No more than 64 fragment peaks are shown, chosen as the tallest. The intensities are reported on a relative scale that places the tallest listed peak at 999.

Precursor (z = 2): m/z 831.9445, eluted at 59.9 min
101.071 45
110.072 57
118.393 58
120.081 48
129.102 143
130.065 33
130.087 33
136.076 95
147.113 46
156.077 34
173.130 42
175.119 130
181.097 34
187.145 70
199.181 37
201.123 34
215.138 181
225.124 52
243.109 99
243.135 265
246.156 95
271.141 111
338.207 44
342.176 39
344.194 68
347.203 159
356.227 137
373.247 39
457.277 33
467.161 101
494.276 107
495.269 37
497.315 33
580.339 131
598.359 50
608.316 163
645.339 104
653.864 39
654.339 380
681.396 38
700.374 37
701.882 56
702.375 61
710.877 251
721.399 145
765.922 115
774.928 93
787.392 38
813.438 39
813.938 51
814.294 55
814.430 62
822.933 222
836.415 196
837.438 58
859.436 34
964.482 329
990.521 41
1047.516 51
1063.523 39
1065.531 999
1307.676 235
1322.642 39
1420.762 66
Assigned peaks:
175.119,y(1) +R
246.156,y(2) +A
347.203,y(3) +T
494.276,y(4) +F
608.316,y(5) +N
721.399,y(6) +L
836.415,y(7) +D
964.482,y(8) +Q
1065.531,y(9) +T
1307.676,y(10) +K[GG]
654.339,y(10)++
1420.762,y(11) +L
710.877,y(11)++
243.135,b(2) +EL
598.359,b(4) +LK[GG]
1047.516,y(9)-H2O
645.339,y(10)-H2O++
701.882,y(11)-H2O++
702.375,y(11)-NH3++
225.124,b(2)-H2O
338.207,b(3)-H2O
580.339,b(4)-H2O
681.396,b(5)-H2O
700.374,b(11)-H2O++
215.138,a(2)
822.933,p-H2O++
344.194,internal K[GG]T
356.227,internal LK[GG]
457.277,internal LK[GG]T
101.071,imm(Q)
120.081,imm(F)
Sequences that fit:
  ELLK[GG]TQDLNFTAR (99%)
Calculated mass: 1661.8737 Da
Precursor mass error: +0.5 ppm
Share of listed intensity explained: 72%
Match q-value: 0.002
Neutral mass: 1661.874 Da

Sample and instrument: The sample analysed here came from Arabidopsis thaliana. The sample: material: seedling; treatment: dexamethasone (DEX); dose: 10 uM; time: 6 h; medium: Murashige and Skoog medium; extract: ubiquitin remnant (K-ε-GG) peptide immunoprecipitation. Proteolytic enzyme: trypsin. The instrument was Q Exactive Plus, and the fragmentation method was HCD.